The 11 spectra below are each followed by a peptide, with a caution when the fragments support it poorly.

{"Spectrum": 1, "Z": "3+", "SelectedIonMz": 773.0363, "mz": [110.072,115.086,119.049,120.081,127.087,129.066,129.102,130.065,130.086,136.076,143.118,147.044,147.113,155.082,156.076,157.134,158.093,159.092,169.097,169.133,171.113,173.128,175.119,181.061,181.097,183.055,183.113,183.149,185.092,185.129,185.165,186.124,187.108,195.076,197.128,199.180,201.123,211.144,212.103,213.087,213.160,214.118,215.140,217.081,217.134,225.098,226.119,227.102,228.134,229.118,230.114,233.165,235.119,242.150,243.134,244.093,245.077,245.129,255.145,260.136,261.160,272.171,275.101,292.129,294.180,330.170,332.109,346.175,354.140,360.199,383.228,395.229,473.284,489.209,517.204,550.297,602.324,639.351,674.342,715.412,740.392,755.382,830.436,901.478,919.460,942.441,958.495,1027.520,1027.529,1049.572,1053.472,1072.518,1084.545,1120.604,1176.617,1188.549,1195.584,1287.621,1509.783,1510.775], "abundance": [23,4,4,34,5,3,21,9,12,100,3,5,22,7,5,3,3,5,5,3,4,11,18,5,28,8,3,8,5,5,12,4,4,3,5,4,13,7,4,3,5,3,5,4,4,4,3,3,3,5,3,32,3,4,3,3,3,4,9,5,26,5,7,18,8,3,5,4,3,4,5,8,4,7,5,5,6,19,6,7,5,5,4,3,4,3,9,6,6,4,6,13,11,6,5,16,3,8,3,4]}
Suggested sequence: YQYTDHPSIQGPW[Trp->Kynurenin]TPFTFK
Confidence: fairly high, 90%
Cleavages seen: 9 of 18
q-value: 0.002
Annotation: y1 147.113; y2 294.180; y3 395.229; y5 639.351; y6 740.392; y8 1027.529; y9 1084.545; y13 1509.783; y13 2+ 755.382; b2 292.129; y1-H2O 129.102; y1-NH3 130.086; y10-NH3 1195.584; b2-NH3 275.101; int(TPF) 346.175; int(TDH) 354.140; int(YTDH) 517.204; immonium H 110.072; immonium F 120.081; immonium Y 136.076; immonium W 159.092; y13 M+1 1510.775

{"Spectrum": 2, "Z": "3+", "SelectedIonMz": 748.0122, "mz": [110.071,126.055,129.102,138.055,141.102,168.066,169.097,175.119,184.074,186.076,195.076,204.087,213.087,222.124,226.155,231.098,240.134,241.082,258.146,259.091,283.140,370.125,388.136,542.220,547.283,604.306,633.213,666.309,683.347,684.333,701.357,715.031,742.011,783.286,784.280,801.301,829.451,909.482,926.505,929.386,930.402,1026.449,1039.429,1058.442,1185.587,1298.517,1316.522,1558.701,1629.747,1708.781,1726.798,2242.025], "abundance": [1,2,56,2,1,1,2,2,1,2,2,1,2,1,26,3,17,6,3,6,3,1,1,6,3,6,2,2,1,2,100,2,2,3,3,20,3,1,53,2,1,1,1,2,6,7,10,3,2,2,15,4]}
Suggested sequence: EEEKPANGSN[Deamidated]GSDPKPGPSTSR
Confidence: medium, 65%
Competing matches: EEEKPAN[Deamidated]GSNGSDPKPGPSTSR, very low, 30%
Annotation, taking the likeliest candidate: y1 175.119; y5 547.283; y6 604.306; y7 701.357; y8 829.451; y9 926.505; y12 1185.587; y16 1558.701; y17 1629.747; y18 1726.798; b2 259.091; b3 388.136; b13 1316.522; y7-H2O 683.347; y9-NH3 909.482; y18-H2O 1708.781; b2-H2O 241.082; b3-H2O 370.125; b6-H2O 666.309; b10-H2O 1039.429; b13-H2O 1298.517; a2 231.098; p-H2O 3+ 742.011; p 2242.025; int(PA-CO) 141.102; int(PA) 169.097; int(DP) 213.087; int(KP) 226.155; int(EK-H2O) 240.134; int(EK) 258.146; int(PAN) 283.140; int(PANGSN[Deamidated]) 542.220

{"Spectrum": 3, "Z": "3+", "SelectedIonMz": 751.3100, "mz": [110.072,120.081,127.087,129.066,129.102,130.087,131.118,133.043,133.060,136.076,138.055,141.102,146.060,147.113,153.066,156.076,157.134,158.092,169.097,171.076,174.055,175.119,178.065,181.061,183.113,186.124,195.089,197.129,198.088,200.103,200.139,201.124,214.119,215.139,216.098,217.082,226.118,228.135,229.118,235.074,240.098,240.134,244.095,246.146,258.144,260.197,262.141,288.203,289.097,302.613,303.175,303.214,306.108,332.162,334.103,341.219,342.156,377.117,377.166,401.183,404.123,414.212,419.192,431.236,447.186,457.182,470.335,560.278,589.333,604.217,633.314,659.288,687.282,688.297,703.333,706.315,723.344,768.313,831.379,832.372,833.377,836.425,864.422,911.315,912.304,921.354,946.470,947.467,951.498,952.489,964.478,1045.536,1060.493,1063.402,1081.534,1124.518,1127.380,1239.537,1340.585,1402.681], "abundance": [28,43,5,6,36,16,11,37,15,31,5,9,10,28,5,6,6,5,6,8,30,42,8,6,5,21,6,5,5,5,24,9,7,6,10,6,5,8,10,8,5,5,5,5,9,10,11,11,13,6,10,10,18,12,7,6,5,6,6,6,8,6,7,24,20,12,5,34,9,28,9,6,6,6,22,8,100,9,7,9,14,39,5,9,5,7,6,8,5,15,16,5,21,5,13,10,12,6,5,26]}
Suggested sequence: HGFDM[Oxidation]FC[Carbamidomethyl]TDC[Carbamidomethyl]QIYEQQR as its M+1 isotope
Confidence: fairly high, 90%
Cleavages seen: 14 of 16
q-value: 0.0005
Annotation: y1 175.119; y2 303.175; y3 431.236; y4 560.278; y5 723.344; y6 836.425; y7 964.478; y8 1124.518; y9 1239.537; y10 1340.585; b2 195.089; b3 342.156; b4 457.182; b5 604.217; b5 2+ 302.613; b7 911.315; b9 1127.380; y1-NH3 158.092; y3-NH3 414.212; y5-NH3 706.315; y7-H2O 946.470; y7-NH3 947.467; int(DC[Carbamidomethyl]Q) 404.123; immonium H 110.072; immonium F 120.081; immonium C(cam) 133.043; immonium Y 136.076

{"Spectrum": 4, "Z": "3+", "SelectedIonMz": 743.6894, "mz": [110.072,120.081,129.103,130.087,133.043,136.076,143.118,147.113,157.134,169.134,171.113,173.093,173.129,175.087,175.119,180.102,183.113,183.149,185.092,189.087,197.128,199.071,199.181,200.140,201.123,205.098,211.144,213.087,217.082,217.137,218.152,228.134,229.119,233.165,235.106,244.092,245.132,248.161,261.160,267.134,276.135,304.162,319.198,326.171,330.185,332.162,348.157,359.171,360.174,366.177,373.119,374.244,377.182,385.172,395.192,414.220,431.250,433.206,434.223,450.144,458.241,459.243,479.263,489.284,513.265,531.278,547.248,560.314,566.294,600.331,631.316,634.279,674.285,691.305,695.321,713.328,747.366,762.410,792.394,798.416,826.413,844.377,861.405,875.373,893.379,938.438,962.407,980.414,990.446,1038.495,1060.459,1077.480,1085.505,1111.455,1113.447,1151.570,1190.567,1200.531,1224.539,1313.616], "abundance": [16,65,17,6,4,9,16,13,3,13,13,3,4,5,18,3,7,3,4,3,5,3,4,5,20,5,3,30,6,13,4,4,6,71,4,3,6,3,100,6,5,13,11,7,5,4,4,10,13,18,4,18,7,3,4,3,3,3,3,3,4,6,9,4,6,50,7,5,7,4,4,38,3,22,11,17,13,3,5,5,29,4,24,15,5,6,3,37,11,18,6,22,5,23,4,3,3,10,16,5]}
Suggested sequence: DIHLSM[Oxidation]LPDLSENLSNEER as its M+1 isotope
Confidence: high, 99%
Cleavages seen: 16 of 18
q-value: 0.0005
Annotation: y1 175.119; y2 304.162; y3 433.206; y4 547.248; y5 634.279; y6 747.366; y7 861.405; y8 990.446; y9 1077.480; y10 1190.567; b2 229.119; b3 366.177; b4 479.263; b5 566.294; b6 713.328; b7 826.413; b9 1038.495; b10 1151.570; y7-NH3 844.377; y9-NH3 1060.459; b6-H2O 695.321; b7-CH4SO 762.410; a2 201.123; a7 798.416; int(LPD) 326.171; int(LSM[Oxidation]) 348.157; immonium H 110.072

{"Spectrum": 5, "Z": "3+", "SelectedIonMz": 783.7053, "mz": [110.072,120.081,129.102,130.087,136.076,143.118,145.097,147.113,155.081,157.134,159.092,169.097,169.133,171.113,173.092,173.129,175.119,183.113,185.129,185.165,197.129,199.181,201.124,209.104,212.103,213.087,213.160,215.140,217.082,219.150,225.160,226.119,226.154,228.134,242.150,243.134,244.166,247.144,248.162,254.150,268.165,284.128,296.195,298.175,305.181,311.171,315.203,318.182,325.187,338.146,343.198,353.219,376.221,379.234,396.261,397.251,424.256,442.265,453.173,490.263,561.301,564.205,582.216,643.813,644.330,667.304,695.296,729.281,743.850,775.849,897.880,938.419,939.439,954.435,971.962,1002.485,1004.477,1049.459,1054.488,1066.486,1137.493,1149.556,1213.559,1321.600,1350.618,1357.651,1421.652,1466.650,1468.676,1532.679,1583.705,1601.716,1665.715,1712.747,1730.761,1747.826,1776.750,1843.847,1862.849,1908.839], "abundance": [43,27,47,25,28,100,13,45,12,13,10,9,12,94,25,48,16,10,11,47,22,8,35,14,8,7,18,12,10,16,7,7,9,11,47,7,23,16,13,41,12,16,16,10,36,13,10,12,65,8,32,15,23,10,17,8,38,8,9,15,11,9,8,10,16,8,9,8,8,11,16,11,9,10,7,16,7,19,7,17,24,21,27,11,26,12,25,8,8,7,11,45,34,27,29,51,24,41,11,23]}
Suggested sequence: GLATVIEN[Deamidated]EAHFQTEM[Oxidation]ANAGTK
Confidence: high, 98%
Cleavages seen: 18 of 21
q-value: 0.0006
Annotation: y1 147.113; y2 248.162; y3 305.181; y4 376.221; y5 490.263; y6 561.301; y9 938.419; y10 1066.486; y11 1213.559; y12 1350.618; y13 1421.652; y14 2+ 775.849; y15 1665.715; y16 2+ 897.880; y17 2+ 954.435; y19 2+ 1054.488; b2 171.113; b3 242.150; b4 343.198; b5 442.265; y1-H2O 129.102; y1-NH3 130.087; y10-CH4SO 1002.485; y10-NH3 1049.459; y11-CH4SO 1149.556; y12-NH3 2+ 667.304; y13-CH4SO 1357.651; y14-H2O 1532.679; y14-CH4SO 2+ 743.850; y15-CH4SO 1601.716; y16-CH4SO 1730.761; y16-H2O 1776.750; y17-CH4SO 1843.847; b4-H2O 325.187; b5-H2O 424.256; a2 143.118; a4 315.203; int(AT-CO) 145.097; int(AT-H2O) 155.081; int(LA-CO) 157.134; int(AT) 173.092; int(TV-CO) 173.129; int(TV-H2O) 183.113; int(LA) 185.129; int(VI-CO) 185.165; int(TV) 201.124; int(AH) 209.104; int(VI) 213.160; int(IE-CO) 215.140; int(IE) 243.134; int(EAH) 338.146; int(N[Deamidated]EAH) 453.173; immonium H 110.072; immonium F 120.081

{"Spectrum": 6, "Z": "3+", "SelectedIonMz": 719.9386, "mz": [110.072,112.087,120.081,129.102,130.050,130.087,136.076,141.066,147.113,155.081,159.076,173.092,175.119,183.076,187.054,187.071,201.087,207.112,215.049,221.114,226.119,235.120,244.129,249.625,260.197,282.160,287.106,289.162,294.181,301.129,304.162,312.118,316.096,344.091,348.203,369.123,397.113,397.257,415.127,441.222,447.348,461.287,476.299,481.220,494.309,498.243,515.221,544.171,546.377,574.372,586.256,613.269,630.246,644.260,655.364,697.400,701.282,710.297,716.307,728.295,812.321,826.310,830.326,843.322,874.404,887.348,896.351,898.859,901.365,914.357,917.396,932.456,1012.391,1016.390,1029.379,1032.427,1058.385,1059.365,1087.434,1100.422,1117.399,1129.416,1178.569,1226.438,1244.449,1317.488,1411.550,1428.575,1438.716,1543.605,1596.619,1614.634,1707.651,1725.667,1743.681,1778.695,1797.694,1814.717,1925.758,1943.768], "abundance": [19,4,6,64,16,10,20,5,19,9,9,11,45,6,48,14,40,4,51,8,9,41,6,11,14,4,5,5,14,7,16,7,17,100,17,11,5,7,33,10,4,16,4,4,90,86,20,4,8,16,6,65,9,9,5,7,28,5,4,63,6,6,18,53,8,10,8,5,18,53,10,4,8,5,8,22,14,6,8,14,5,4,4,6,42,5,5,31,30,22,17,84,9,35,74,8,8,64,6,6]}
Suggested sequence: C[Pyro-carbamidomethyl]AEAEADRGDADADDDGHER
Confidence: medium, 75%
Annotation: y1 175.119; y2 304.162; y3 441.222; y3 2+ 221.114; y4 498.243; y4 2+ 249.625; y5 613.269; y6 728.295; y7 843.322; y8 914.357; y9 1029.379; y10 1100.422; y13 1428.575; y14 1543.605; y15 1614.634; y16 1743.681; y17 1814.717; y18 1943.768; b2 215.049; b3 344.091; b4 415.127; b5 544.171; b10 1058.385; b11 1129.416; b12 1244.449; y4-NH3 481.220; y8-H2O 896.351; y13-NH3 1411.550; y15-H2O 1596.619; y16-H2O 1725.667; y17-NH3 1797.694; y17-H2O 2+ 898.859; y18-H2O 1925.758; b4-H2O 397.113; b12-H2O 1226.438; a2 187.054; a3 316.096; int(AD-CO) 159.076; int(AE-CO) 173.092; int(AE-H2O) 183.076; int(AD) 187.071; int(AE) 201.087; immonium H 110.072; immonium R-NH3 112.087

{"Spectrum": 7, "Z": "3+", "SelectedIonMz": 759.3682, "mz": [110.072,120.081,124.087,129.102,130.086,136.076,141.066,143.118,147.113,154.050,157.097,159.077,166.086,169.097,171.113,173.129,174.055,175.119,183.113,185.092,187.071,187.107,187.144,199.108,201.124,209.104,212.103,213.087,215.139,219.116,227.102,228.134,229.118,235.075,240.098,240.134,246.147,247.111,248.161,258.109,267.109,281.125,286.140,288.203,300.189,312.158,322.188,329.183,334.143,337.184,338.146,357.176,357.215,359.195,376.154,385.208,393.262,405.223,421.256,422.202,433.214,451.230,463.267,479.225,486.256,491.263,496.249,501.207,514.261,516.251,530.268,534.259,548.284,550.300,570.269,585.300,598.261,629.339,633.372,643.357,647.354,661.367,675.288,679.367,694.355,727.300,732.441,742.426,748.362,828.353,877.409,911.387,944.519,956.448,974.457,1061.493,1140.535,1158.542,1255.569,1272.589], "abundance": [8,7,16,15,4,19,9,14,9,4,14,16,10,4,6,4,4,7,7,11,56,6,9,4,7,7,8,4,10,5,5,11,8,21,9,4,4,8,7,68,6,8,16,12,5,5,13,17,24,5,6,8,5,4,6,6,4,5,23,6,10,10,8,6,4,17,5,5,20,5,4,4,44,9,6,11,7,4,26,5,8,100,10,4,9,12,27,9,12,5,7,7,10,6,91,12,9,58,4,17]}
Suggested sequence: GEAVSM[Oxidation]VVTLNPSPEYAHETK as its M+1 isotope
Confidence: high, 99%
Cleavages seen: 13 of 20
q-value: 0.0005
Annotation: y1 147.113; y2 248.161; y4 514.261; y5 585.300; y6 748.362; y7 877.409; y8 974.457; y9 1061.493; y10 1158.542; y11 1272.589; b2 187.071; b3 258.109; b4 357.176; y1-H2O 129.102; y1-NH3 130.086; y3-H2O 359.195; y4-H2O 496.249; y8-H2O 956.448; y8-NH3 2+ 479.225; y10-H2O 1140.535; y11-NH3 1255.569; b3-H2O 240.098; a2 159.077; a4 329.183; int(VVT) 300.189; int(VSM[Oxidation]) 334.143; int(AHE) 338.146; int(VSM[Oxidation]V) 433.214; int(EYAH) 501.207; int(PEYAH) 598.261; int(PEYAHE) 727.300; immonium H 110.072; immonium Y 136.076

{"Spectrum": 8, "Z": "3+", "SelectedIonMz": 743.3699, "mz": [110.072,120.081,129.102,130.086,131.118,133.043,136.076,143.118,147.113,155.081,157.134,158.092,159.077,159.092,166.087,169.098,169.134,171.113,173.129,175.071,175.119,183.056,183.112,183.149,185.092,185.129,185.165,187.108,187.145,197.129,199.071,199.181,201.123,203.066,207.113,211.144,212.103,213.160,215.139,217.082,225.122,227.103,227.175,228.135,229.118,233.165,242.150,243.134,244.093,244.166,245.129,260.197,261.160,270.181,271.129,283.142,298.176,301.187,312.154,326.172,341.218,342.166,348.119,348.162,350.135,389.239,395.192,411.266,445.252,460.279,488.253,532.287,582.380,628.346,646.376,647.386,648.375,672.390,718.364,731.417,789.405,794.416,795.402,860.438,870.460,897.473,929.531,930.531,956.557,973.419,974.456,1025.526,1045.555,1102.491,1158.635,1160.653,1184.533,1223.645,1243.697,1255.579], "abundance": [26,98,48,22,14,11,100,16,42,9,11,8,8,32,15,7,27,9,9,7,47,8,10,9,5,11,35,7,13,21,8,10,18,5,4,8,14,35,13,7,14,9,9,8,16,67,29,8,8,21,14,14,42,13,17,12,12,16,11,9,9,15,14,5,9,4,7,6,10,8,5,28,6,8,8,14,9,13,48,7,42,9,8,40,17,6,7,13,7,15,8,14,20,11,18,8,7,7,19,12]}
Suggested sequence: LVLADC[Carbamidomethyl]DADPGGALAAWSAAQR
Confidence: fairly high, 90%
Cleavages seen: 10 of 21
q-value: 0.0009
Annotation: y1 175.119; y4 445.252; y5 532.287; y6 718.364; y7 789.405; y8 860.438; b2 213.160; b9 973.419; b12 1184.533; b13 1255.579; y1-NH3 158.092; a2 185.165; int(PGG) 212.103; int(GAL) 242.150; int(PGGA) 283.142; immonium C(cam) 133.043; immonium W 159.092

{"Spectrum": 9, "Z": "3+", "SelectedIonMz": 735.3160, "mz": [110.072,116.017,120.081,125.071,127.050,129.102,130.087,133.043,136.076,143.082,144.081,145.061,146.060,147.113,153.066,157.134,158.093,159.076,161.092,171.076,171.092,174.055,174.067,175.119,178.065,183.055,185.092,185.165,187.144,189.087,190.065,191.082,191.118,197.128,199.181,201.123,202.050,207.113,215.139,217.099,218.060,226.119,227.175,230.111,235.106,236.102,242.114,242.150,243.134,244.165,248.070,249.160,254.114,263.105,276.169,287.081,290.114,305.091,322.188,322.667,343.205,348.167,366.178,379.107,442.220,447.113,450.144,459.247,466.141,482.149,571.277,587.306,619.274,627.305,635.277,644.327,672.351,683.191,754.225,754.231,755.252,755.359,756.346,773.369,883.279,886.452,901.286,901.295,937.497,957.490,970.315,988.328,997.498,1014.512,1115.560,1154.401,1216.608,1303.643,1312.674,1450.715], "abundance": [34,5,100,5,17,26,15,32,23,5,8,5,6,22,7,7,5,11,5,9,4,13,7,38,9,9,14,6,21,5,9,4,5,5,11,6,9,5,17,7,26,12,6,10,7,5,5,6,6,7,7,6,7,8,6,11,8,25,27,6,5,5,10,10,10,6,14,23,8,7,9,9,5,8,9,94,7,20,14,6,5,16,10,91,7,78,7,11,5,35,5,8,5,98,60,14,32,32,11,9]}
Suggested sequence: C[Carbamidomethyl]GSC[Carbamidomethyl]W[Dioxidation]AFSTTGALEGQHFR
Confidence: fairly high, 90%
Cleavages seen: 16 of 18
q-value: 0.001
Annotation: y1 175.119; y2 322.188; y3 459.247; y4 587.306; y5 644.327; y5 2+ 322.667; y6 773.369; y7 886.452; y8 957.490; y9 1014.512; y10 1115.560; y11 1216.608; y12 1303.643; y13 1450.715; b2 218.060; b3 305.091; b5 683.191; b6 754.231; b7 901.295; b8 988.328; y1-NH3 158.093; y3-NH3 442.220; y5-NH3 627.305; y6-H2O 755.359; y6-NH3 756.346; b3-H2O 287.081; b4-H2O 447.113; b7-H2O 883.279; b8-H2O 970.315; a1 133.043; a2 190.065; int(GS-H2O) 127.050; int(GS) 145.061; int(TG) 159.076; int(ST-CO) 161.092; int(ST-H2O) 171.076; int(ST) 189.087; int(FS-CO) 207.113; int(LE-CO) 215.139; int(FS-H2O) 217.099; int(FS) 235.106; int(GAL) 242.150; int(LE) 243.134; int(SC[Carbamidomethyl]) 248.070; int(W[Dioxidation]A) 290.114; int(C[Carbamidomethyl]W[Dioxidation]) 379.107; int(C[Carbamidomethyl]W[Dioxidation]A) 450.144; int(SC[Carbamidomethyl]W[Dioxidation]) 466.141; immonium H 110.072; immonium F 120.081

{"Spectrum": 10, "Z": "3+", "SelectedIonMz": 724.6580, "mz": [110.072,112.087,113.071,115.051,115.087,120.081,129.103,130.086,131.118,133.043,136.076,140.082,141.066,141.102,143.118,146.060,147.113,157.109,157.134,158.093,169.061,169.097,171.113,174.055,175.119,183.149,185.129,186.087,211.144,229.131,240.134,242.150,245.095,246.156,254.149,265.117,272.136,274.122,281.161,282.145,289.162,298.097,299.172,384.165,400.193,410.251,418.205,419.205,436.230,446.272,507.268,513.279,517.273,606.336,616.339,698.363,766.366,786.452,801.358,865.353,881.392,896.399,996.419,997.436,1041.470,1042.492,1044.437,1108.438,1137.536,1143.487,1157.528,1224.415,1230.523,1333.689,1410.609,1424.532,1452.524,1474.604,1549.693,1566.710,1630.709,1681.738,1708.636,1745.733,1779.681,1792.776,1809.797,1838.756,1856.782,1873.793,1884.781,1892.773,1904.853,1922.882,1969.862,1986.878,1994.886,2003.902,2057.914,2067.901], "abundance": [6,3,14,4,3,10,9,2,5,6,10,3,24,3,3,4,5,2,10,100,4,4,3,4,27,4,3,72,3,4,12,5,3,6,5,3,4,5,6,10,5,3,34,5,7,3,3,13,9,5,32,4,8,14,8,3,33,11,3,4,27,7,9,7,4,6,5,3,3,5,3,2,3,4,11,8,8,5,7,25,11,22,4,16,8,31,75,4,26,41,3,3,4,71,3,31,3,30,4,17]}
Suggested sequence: NAIQDRPLSFDDC[Carbamidomethyl]VAWAR plus a calcium ion in place of two protons (+37.947 Da), site not determined
Confidence: fairly high, 90%
Annotation: y1 175.119; y2 246.156; y12 1474.604; y13 1630.709; y14 1745.733; y15 1873.793; y16 1986.878; y17 2057.914; b2 186.087; b3 299.172; b6 698.363; b12 1410.609; y1-H2O 157.109; y2-NH3 229.131; y15-NH3 1856.782; y16-NH3 1969.862; b2-NH3 169.061; b3-H2O 281.161; b3-NH3 282.145; a2 158.093; int(QDR) 400.193; int(IQDR) 513.279; immonium R-NH3 112.087; immonium F 120.081; immonium C(cam) 133.043

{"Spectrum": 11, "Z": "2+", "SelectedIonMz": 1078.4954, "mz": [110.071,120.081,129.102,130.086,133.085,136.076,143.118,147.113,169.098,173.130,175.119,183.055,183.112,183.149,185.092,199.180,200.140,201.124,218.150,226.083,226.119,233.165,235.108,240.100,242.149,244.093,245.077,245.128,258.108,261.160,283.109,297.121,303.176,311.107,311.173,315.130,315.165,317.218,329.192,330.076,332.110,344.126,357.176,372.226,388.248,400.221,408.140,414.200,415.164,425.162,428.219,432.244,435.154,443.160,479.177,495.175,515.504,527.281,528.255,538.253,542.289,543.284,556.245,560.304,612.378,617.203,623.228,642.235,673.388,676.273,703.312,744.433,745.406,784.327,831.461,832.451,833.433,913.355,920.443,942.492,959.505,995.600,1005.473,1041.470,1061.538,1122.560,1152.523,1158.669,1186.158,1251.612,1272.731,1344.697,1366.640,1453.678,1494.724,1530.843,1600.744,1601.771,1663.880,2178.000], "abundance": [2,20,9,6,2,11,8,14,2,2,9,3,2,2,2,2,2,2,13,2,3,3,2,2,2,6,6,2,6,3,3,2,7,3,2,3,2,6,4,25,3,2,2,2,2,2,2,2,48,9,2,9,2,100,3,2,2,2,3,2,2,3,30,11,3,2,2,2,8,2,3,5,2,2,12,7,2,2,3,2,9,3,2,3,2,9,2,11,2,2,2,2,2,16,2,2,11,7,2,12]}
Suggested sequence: C[Pyro-carbamidomethyl]DALIFSDEYQSAIQDVAK
Confidence: medium, 70%
Annotation: y1 147.113; y2 218.150; y3 317.218; y4 432.244; y5 560.304; y6 673.388; y7 744.433; y8 831.461; y9 959.505; y11 1251.612; y12 1366.640; y13 1453.678; y14 1600.744; b3 330.076; b4 443.160; b5 556.245; b6 703.312; y1-H2O 129.102; y1-NH3 130.086; y2-H2O 200.140; y2-NH3 201.124; y5-H2O 542.289; y5-NH3 543.284; y9-NH3 942.492; a4 415.164; int(IF-CO) 233.165; int(FS) 235.108; int(IQ) 242.149; int(QD) 244.093; int(DE) 245.077; int(IF) 261.160; int(SDE) 332.110; int(IQD) 357.176; int(QSAI) 400.221; int(DEY) 408.140; int(QDVA) 414.200; int(FSDE) 479.177; int(SDEY) 495.175; immonium F 120.081; immonium Y 136.076

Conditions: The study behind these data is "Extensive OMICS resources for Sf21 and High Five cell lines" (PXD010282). The study covers Spodoptera frugiperda and Trichoplusia ni. The protease used was trypsin. Multiply charged fragments may be listed at their singly charged m/z, since the data were charge-deconvoluted.